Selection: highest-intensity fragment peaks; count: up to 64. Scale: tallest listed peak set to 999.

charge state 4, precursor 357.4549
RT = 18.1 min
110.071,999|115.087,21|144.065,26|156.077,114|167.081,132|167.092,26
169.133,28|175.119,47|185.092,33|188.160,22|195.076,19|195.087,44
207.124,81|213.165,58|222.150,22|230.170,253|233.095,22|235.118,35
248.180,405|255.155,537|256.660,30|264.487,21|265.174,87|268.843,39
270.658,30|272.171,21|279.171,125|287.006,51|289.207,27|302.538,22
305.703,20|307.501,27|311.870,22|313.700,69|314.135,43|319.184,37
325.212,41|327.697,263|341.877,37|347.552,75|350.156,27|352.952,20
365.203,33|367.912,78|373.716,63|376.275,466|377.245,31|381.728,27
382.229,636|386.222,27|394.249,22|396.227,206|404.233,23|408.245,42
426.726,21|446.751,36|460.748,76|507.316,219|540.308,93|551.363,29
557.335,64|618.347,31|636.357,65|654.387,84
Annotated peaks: 110.07 is immonium H; 207.12 is int. PH-CO; 222.15 is b2++; 230.17 is intact tag; 235.12 is int. PH; 264.49 is b5+++; 270.66 is b3-NH3++; 279.17 is b3++; 307.50 is b6+++; 319.18 is b4-NH3++; 327.70 is b4++; 352.95 is p-H2O++++; 376.28 is y1; 396.23 is b5++; 460.75 is b6++; 507.32 is y2; 540.31 is b3-NH3; 557.34 is b3; 618.35 is y3-H2O; 636.36 is y3; 654.39 is b4
Ranked matches:
- [TMT6plex]-RGNPHEMK[TMT6plex] (confidence 99%)
PTMs: a TMT 6/10/11-plex tag on the N-terminus and a TMT 6/10/11-plex tag on K8; Calculated monoisotopic mass: 1425.7916 Da; Error: -0.8 ppm; Intensity explained: 50%; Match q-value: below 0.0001; Measured neutral mass: 1425.790 Da; Order taken from the database: R1-G2

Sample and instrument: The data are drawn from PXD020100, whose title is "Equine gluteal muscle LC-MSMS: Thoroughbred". Taxon: Equus caballus. Sample details: strain: Thoroughbred; material: gluteus medius muscle; mixed groups: 5 RER-susceptible and 5 control horses in one TMT11 multiplex. Cleaved with trypsin. The instrument in this experiment was Q Exactive HF.